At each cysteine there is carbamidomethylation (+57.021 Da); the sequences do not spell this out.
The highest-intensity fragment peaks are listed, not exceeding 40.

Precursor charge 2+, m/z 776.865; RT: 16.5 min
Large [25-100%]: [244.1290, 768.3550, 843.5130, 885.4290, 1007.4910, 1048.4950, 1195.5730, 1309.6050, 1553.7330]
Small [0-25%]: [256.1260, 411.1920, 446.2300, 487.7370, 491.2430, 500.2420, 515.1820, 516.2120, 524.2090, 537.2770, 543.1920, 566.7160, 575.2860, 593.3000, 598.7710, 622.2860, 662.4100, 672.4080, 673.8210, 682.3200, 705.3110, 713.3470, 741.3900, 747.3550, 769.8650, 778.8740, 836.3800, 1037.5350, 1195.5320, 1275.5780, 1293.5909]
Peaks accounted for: b(10) = 1309.6050 | precursor-NH3 2+ = 768.3550 | b(8) = 1048.4950 | b(9) = 1195.5730 | b(7) = 885.4290 | y(2) = 244.1290
Best hit: KELEQQEYFNPQ
Match confidence: 0.65

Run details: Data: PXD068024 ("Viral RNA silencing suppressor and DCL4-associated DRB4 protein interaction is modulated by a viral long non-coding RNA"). Species sampled: Nicotiana benthamiana. The sample: material: leaf; treatment: TurboID-EYFP-p14 (bait); extract: streptavidin enrichment of biotinylated proteins; dose: 200 µM biotin; time: 40 h post-infiltration plus 6 h biotin; method: timsTOF Pro 2, DDA. The enzyme used for digestion was trypsin.